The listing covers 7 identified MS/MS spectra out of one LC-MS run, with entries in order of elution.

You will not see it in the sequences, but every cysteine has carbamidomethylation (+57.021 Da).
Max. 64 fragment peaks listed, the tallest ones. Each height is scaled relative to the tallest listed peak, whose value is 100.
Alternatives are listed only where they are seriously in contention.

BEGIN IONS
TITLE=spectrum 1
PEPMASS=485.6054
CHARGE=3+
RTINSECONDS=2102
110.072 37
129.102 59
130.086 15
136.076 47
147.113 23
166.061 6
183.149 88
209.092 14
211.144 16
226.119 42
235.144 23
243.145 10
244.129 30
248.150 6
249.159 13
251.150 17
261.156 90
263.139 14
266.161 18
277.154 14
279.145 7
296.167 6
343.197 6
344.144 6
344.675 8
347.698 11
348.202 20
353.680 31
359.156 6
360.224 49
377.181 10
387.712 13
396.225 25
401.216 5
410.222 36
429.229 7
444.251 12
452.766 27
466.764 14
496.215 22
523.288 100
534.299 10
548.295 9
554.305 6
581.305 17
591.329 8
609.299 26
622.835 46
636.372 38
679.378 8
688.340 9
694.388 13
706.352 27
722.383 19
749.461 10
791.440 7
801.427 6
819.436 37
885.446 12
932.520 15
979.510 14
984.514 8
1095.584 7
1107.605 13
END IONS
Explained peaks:
- 147.113: y1 +K
- 261.156: y2 +N
- 360.224: y3 +V
- 523.288: y4 +Y
- 636.372: y5 +L
- 749.461: y6 +L
- 979.510: y8 +DD
- 1107.605: y9 +K
- 554.305: y9++
- 622.835: y10++ +H
- 679.378: y11++ +I
- 211.144: b2 +PI
- 348.202: b3 +H
- 591.329: b5 +KD
- 296.167: b5++
- 706.352: b6 +D
- 353.680: b6++
- 819.436: b7 +L
- 410.222: b7++
- 932.520: b8 +L
- 466.764: b8++
- 1095.584: b9 +Y
- 548.295: b9++
- 129.102: y1-H2O
- 130.086: y1-NH3
- 243.145: y2-H2O
- 244.129: y2-NH3
- 343.197: y3-NH3
- 688.340: b6-H2O
- 344.675: b6-H2O++
- 801.427: b7-H2O
- 401.216: b7-H2O++
- 183.149: a2
- 791.440: a7
- 235.144: int(YV-CO)
- 249.159: int(LY-CO)
- 251.150: int(IH)
- 263.139: int(YV)
- 266.161: int(HK)
- 277.154: int(LY)
- 344.144: int(DDL)
- 359.156: int(KDD)
- 377.181: int(YVN)
- 496.215: int(HKDD)
- 110.072: imm H
- 136.076: imm Y
Best match: PIHKDDLLYVNK, near certain
Modifications: none
Precursor error: +1.0 ppm
Share of listed intensity explained: 80%
Protein's organism: Homo sapiens
Precursor neutral mass: 1453.794 Da

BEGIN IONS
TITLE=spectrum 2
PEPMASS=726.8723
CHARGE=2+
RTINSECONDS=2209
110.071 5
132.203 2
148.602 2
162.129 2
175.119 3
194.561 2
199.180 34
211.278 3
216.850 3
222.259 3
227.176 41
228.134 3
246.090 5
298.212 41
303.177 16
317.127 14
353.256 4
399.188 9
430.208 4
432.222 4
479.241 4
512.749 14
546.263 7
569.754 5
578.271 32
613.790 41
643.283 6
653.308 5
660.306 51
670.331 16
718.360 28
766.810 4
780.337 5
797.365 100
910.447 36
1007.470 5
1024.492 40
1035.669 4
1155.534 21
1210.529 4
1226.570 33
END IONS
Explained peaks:
- 175.119: y1 +R
- 303.177: y3 +AG
- 432.222: y4 +E
- 546.263: y5 +N
- 660.306: y6 +N
- 797.365: y7 +H
- 399.188: y7++
- 910.447: y8 +L
- 1024.492: y9 +N
- 512.749: y9++
- 1155.534: y10 +M
- 578.271: y10++
- 1226.570: y11 +A
- 613.790: y11++
- 670.331: y12++ +L
- 227.176: b2 +LL
- 298.212: b3 +A
- 643.283: y6-NH3
- 780.337: y7-NH3
- 1007.470: y9-NH3
- 569.754: y10-NH3++
- 199.180: a2
- 718.360: parent-NH3++
- 228.134: int(NL)
- 246.090: int(MN)
- 317.127: int(AMN)
- 110.071: imm H
Best match: LLAMNLHNNEAGR, near certain
Modifications: none
Precursor error: -0.2 ppm
Share of listed intensity explained: 93%
Protein's organism: Homo sapiens
Precursor neutral mass: 1451.730 Da

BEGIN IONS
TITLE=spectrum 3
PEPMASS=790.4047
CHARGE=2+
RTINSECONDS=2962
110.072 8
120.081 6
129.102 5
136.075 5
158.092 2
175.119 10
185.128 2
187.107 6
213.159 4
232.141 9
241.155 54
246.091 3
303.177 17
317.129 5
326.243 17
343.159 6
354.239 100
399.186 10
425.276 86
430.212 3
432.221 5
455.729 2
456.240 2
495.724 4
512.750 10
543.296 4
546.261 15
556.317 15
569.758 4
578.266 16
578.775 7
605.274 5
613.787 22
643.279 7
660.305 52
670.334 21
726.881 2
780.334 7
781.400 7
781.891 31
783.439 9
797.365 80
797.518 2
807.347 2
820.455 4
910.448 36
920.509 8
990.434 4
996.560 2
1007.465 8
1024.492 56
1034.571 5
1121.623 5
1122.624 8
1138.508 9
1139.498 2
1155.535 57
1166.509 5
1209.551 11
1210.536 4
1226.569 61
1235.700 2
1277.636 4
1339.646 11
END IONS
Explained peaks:
- 175.119: y1 +R
- 232.141: y2 +G
- 303.177: y3 +A
- 432.221: y4 +E
- 546.261: y5 +N
- 660.305: y6 +N
- 797.365: y7 +H
- 399.186: y7++
- 910.448: y8 +L
- 455.729: y8++
- 1024.492: y9 +N
- 512.750: y9++
- 1155.535: y10 +M
- 578.266: y10++
- 920.509: b7
- 1277.636: b10 +NNE
- 158.092: y1-NH3
- 643.279: y6-NH3
- 780.334: y7-NH3
- 1007.465: y9-NH3
- 1138.508: y10-NH3
- 569.758: y10-NH3++
- 781.400: parent-H2O++
- 781.891: parent-NH3++
- 246.091: int(MN)
- 110.072: imm H
Best match: (+42.01)-RILMNLHNNEAGR, very likely
Modifications: acetylation on the N-terminus
Precursor error: -6.4 ppm
Share of listed intensity explained: 48%
Protein's organism: Homo sapiens
Precursor neutral mass: 1578.795 Da

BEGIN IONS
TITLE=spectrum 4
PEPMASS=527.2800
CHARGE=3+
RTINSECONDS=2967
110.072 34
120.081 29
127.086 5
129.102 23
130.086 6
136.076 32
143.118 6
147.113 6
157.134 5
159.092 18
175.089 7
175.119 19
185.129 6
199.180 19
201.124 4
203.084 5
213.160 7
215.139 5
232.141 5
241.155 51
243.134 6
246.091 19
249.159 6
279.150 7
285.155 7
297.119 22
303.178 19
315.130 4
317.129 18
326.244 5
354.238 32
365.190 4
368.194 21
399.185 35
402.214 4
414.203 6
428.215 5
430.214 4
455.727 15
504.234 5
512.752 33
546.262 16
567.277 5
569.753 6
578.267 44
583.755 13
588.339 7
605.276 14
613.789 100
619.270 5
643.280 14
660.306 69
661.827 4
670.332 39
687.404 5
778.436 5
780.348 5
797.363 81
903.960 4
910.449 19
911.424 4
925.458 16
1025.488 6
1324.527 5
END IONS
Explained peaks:
- 175.119: y1 +R
- 232.141: y2 +G
- 303.178: y3 +A
- 546.262: y5 +NE
- 660.306: y6 +N
- 797.363: y7 +H
- 399.185: y7++
- 910.449: y8 +L
- 455.727: y8++
- 512.752: y9++ +N
- 578.267: y10++ +M
- 643.280: y6-NH3
- 504.234: y9-NH3++
- 569.753: y10-NH3++
- 246.091: int(MN)
- 297.119: int(NEA-H2O)
- 315.130: int(NEA)
- 110.072: imm H
Best match: (+42.01)-RILMNLHNNEAGR, very likely
Modifications: acetylation on the N-terminus
Precursor error: +8.4 ppm
Share of listed intensity explained: 43%
Protein's organism: Homo sapiens
Precursor neutral mass: 1578.818 Da

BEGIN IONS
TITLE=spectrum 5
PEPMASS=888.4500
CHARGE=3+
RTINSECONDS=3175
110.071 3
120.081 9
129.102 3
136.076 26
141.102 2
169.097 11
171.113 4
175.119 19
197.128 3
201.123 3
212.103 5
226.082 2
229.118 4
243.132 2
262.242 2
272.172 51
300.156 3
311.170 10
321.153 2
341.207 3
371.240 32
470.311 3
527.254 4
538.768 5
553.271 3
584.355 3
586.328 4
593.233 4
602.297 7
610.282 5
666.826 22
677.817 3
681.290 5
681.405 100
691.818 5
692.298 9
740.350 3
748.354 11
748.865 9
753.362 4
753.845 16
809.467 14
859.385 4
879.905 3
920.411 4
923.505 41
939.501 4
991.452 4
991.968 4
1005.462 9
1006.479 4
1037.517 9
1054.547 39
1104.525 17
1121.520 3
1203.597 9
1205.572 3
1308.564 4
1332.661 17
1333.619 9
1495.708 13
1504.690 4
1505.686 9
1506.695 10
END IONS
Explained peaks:
- 175.119: y1 +R
- 272.172: y2 +P
- 371.240: y3 +V
- 470.311: y4 +V
- 584.355: y5 +N
- 681.405: y6 +P
- 341.207: y6++
- 809.467: y7 +Q
- 923.505: y8 +N
- 1054.547: y9 +M
- 171.113: b2 +LG
- 300.156: b3 +E
- 1005.462: b9
- 1104.525: b10 +V
- 1203.597: b11 +V
- 602.297: b11++
- 1332.661: b12 +E
- 666.826: b12++
- 1495.708: b13 +Y
- 748.354: b13++
- 1037.517: y9-NH3
- 197.128: int(VP)
- 201.123: int(VE-CO)
- 212.103: int(PN)
- 229.118: int(VE)
- 243.132: int(EL)
- 311.170: int(PNV)
- 593.233: int(PHDQD)
- 692.298: int(PHDQDV)
- 110.071: imm H
- 136.076: imm Y
Best match: LGELPHDQDVVEYIMNQPNVVPR selected as M+1, very likely
Modifications: none
Share of listed intensity explained: 75%
Protein's organism: Homo sapiens
Precursor neutral mass: 2662.328 Da (M+1 peak)

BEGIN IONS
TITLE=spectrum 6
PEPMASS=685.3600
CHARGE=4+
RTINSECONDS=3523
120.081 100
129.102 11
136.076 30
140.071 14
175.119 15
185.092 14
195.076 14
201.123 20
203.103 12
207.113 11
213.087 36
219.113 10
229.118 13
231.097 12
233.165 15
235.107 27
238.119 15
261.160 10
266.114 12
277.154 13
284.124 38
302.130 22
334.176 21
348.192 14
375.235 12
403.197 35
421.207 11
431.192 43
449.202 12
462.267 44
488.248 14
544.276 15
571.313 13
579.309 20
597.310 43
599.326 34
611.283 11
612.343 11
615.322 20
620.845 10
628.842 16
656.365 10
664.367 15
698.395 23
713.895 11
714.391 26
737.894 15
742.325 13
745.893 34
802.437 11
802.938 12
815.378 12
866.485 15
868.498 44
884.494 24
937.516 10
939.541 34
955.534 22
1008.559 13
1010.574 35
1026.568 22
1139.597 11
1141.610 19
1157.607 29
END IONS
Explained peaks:
- 175.119: y1 +R
- 375.235: y3 +VT
- 462.267: y4 +S
- 599.326: y5 +H
- 698.395: y6 +V
- 868.498: y8 +GL
- 939.541: y9 +A
- 1010.574: y10 +A
- 1141.610: y11 +M
- 571.313: y11++
- 620.845: y12++ +V
- 656.365: y13++ +A
- 737.894: y14++ +Y
- 815.378: b8-NH3
- 334.176: int(YAV)
- 348.192: int(IYA)
- 449.202: int(ETAF)
- 120.081: imm F
- 136.076: imm Y
Best match: ELSSGTKETAFIYAVMAAGLVHSVTR, very likely
Modifications: none
Precursor error: -0.0 ppm
Share of listed intensity explained: 38%
Protein's organism: Homo sapiens
Precursor neutral mass: 2737.411 Da

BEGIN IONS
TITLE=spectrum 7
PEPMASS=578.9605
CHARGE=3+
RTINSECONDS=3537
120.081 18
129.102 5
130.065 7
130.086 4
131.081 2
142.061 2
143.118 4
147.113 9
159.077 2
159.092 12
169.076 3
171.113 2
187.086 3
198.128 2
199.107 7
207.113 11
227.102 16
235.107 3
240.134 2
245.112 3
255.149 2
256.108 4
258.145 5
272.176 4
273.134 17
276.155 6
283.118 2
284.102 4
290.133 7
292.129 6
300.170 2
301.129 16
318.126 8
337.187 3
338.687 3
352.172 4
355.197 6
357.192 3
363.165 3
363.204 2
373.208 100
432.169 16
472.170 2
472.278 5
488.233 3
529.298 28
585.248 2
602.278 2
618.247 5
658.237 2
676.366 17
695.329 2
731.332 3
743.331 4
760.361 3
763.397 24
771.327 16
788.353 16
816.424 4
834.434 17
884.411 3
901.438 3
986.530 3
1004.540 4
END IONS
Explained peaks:
- 147.113: y1 +K
- 276.155: y2 +E
- 373.208: y3 +P
- 472.278: y4 +V
- 529.298: y5 +G
- 676.366: y6 +F
- 338.687: y6++
- 763.397: y7 +S
- 834.434: y8 +A
- 1004.540: y10 +GI
- 301.129: b2 +NW
- 432.169: b3 +M
- 618.247: b4 +W
- 731.332: b5 +L
- 788.353: b6 +G
- 901.438: b7 +I
- 129.102: y1-H2O
- 130.086: y1-NH3
- 258.145: y2-H2O
- 355.197: y3-H2O
- 816.424: y8-H2O
- 986.530: y10-H2O
- 283.118: b2-H2O
- 284.102: b2-NH3
- 771.327: b6-NH3
- 884.411: b7-NH3
- 273.134: a2
- 760.361: a6
- 131.081: int(AS-CO)
- 143.118: int(LG-CO)
- 159.077: int(AS)
- 171.113: int(LG)
- 199.107: int(PE-CO)
- 207.113: int(SF-CO)
- 227.102: int(PE)
- 235.107: int(SF)
- 272.176: int(WL-CO)
- 290.133: int(WM-CO)
- 292.129: int(SFG)
- 300.170: int(WL)
- 318.126: int(WM)
- 357.192: int(WLG)
- 363.165: int(ASFG)
- 488.233: int(MWLG)
- 120.081: imm F
- 159.092: imm W
Best match: NWMWLGIASFGVPEK, near certain
Modifications: none
Precursor error: -0.2 ppm
Share of listed intensity explained: 90%
Protein's organism: Homo sapiens
Precursor neutral mass: 1733.860 Da

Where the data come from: Species of origin: Homo sapiens. The data were collected using HCD fragmentation.